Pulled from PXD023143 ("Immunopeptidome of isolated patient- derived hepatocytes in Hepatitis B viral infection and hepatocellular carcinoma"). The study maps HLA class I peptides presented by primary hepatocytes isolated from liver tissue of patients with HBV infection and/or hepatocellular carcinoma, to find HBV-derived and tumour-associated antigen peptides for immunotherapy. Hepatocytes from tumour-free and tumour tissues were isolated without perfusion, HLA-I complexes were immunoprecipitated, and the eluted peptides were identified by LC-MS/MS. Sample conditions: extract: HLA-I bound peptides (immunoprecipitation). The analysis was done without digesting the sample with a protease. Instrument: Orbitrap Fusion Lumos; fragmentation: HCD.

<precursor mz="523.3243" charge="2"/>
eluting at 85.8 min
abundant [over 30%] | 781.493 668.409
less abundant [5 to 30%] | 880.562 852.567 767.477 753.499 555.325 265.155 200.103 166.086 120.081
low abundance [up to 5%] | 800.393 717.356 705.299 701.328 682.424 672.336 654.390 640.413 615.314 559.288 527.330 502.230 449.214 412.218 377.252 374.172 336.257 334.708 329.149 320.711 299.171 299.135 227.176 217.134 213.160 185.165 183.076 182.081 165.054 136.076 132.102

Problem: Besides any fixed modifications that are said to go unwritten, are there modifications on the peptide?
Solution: Negative.

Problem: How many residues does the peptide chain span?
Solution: Its length is 9 residues.

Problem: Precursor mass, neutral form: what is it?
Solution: Neutral mass = 2 × (m/z − 1.00728) = 1044.634 Da.

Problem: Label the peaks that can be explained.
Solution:
m/z 120.081: imm F
m/z 166.086: y1
m/z 185.165: int VL-CO
m/z 213.160: int VL
m/z 227.176: int LL
m/z 265.155: y2
m/z 334.708: b6++
m/z 527.330: a5
m/z 555.325: b5
m/z 640.413: a6
m/z 668.409: b6
m/z 753.499: a7
m/z 781.493: b7
m/z 852.567: a8
m/z 880.562: b8

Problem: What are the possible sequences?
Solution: LRDAVLLVF
Match confidence: very strong, 99%

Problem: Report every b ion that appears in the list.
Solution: b5, b6, b7 and b8.

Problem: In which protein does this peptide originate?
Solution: ADP-ribosylation factor 1 (ARF1, P84077), residues 116 to 124 (not unique: other genes encoding it, 2).